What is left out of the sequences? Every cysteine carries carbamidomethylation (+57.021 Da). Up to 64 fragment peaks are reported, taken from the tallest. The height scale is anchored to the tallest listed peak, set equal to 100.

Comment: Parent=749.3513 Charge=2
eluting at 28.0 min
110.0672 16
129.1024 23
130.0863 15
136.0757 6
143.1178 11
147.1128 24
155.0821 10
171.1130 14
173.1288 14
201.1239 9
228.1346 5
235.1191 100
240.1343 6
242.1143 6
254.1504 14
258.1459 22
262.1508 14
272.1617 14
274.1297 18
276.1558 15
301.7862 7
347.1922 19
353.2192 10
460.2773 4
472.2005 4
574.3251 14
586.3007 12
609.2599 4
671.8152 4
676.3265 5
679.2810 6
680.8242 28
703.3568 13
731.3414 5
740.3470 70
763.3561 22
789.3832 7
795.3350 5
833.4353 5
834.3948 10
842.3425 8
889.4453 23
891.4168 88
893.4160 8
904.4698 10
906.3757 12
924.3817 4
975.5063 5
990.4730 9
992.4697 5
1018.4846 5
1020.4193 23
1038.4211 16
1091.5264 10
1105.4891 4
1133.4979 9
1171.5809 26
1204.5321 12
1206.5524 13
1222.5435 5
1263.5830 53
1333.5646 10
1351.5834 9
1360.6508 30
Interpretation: HPGSTEWENLAEK
Estimated confidence: very strong
Modifications: none
Formula: C65H96N18O23
Calculated monoisotopic mass: 1496.6896 Da
Precursor mass error: -1.0 ppm
Explained intensity: 62%
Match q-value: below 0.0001
Protein: Trehalose-6-phosphate phosphatase (SMACR_07606, A0A8S9A197)
Position in protein: 795-807
Taxon: Sordaria macrospora
Precursor neutral mass: 1496.688 Da
Order not shown by the fragments: S4-T5
Labelled peaks: 147.1128 (y1) | 276.1558 (y2) | 347.1922 (y3) | 460.2773 (y4) | 574.3251 (y5) | 703.3568 (y6) | 889.4453 (y7) | 1018.4846 (y8) | 1206.5524 (y10) | 1263.5830 (y11) | 1360.6508 (y12) | 680.8242 (y12++) | 235.1191 (b2) | 609.2599 (b6) | 795.3350 (b7) | 924.3817 (b8) | 1038.4211 (b9) | 1222.5435 (b11) | 1351.5834 (b12) | 129.1024 (y1-H2O) | 130.0863 (y1-NH3) | 258.1459 (y2-H2O) | 671.8152 (y12-H2O++) | 274.1297 (b3-H2O) | 906.3757 (b8-H2O) | 1020.4193 (b9-H2O) | 1133.4979 (b10-H2O) | 1204.5321 (b11-H2O) | 1333.5646 (b12-H2O) | 740.3470 (precursor-H2O++) | 155.0821 (internal-PG) | 228.1346 (internal-NL) | 242.1143 (internal-PGS) | 472.2005 (internal-PGSTE)

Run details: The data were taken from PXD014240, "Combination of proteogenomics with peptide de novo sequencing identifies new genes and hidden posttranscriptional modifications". Origin (species): Sordaria macrospora. Proteins were proteolysed with trypsin.